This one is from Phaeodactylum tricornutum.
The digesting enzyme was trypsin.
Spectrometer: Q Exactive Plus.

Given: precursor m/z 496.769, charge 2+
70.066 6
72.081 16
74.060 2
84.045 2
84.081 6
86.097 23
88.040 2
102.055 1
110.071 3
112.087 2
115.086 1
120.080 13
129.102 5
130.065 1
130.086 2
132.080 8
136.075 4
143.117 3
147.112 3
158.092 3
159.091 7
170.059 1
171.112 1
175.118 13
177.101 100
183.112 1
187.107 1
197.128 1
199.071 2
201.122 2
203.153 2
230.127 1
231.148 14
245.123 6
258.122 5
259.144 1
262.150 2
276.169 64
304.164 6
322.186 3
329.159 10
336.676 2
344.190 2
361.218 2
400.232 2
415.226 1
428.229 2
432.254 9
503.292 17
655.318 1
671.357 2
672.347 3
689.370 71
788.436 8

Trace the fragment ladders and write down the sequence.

Converting the precursor at m/z 496.769 (2+) to neutral mass gives 991.523 Da.

With water plus a proton (19.018) as the starting point, the y ladder from the C-terminus reads:
y1 175.118: +156.100 = R
y2 262.150: +87.032 = S
y3 361.218: +99.068 = V
y4 432.254: +71.036 = A
y5 503.292: +71.038 = A
y6 689.370: +186.078 = W
y7 788.436: +99.066 = V
Difference between MH+ and the last y ion: 204.09 = F with the terminal +57.02

Spectrum assigned to (+57.02)-FVWAAVSR (calc. 991.524 Da).

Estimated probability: 0.85
Annotated peaks: [(175.118, "y1"), (262.150, "y2"), (361.218, "y3"), (432.254, "y4"), (503.292, "y5"), (689.370, "y6"), (788.436, "y7"), (304.164, "b2"), (158.092, "y1-NH3"), (245.123, "y2-NH3"), (344.190, "y3-NH3"), (415.226, "y4-NH3"), (671.357, "y6-H2O"), (672.347, "y6-NH3"), (336.676, "y6-NH3^2"), (177.101, "a1"), (276.169, "a2"), (143.117, "internal AV-CO"), (171.112, "internal AV"), (187.107, "internal VS"), (230.127, "internal WA-CO"), (258.122, "internal WA"), (329.159, "internal WAA"), (428.229, "internal VWAA"), (72.081, "imm. V"), (112.087, "imm. R-NH3"), (120.080, "imm. F"), (159.091, "imm. W")]